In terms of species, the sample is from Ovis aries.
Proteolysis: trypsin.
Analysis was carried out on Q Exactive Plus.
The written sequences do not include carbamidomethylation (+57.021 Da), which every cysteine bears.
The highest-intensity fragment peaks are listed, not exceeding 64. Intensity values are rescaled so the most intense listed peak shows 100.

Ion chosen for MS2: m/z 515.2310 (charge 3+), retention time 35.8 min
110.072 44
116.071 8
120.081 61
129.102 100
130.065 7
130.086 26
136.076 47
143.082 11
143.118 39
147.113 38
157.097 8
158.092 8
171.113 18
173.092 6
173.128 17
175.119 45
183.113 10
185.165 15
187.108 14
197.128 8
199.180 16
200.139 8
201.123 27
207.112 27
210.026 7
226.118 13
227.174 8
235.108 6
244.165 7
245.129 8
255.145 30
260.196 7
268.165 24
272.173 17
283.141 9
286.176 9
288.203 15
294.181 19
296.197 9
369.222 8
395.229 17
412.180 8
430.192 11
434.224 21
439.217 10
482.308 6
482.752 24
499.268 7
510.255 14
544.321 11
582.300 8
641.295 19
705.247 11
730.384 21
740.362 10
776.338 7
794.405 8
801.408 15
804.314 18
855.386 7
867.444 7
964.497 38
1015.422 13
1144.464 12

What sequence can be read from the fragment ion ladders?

The precursor's neutral mass is 1542.671 Da, given m/z 515.2310 and charge 3+.

y-ion series, C-terminus onward, starting at 19.018 (water plus a proton):
y1 147.113: +128.095 = K
y2 294.181: +147.068 = F
y3 395.229: +101.048 = T
y4 510.255: +115.026 = D
y5 641.295: +131.040 = M
y6 740.362: +99.067 = V
y7 855.386: +115.024 = D
y8 1015.422: +160.036 = C(+57.02)
y9 1144.464: +129.042 = E
Spacing between the final y ion and MH+: 399.21 = a stretch that the mass alone does not identify

b ladder from the N-terminus, baseline proton = 1.007:
b ion 157.097: +156.090 = possibly R, or G + V
b ion 804.314: +647.217 = a stretch that the mass alone does not identify

The complement of y 1144.464 lies 243.12 from b 157.097: possibly D + K, or R + S

Putting the steps together: (156.090 Da)(243.12 Da)ECDVMDTFK. This is not a full sequence.

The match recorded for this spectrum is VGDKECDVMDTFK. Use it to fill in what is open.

156.090 = VG (calculated 156.090)
243.12 = DK (calculated 243.122)
Its calculated mass is 1542.669 Da, and the precursor gives 1542.671.

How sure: high, 99%
Identified fragments:
* 147.11 = y1
* 294.18 = y2
* 395.23 = y3
* 510.26 = y4
* 641.30 = y5
* 740.36 = y6
* 855.39 = y7
* 1015.42 = y8
* 1144.46 = y9
* 157.10 = b2
* 804.31 = b7
* 130.09 = y1-NH3
* 129.10 = a2
* 430.19 = int(GDKE)
* 120.08 = immonium F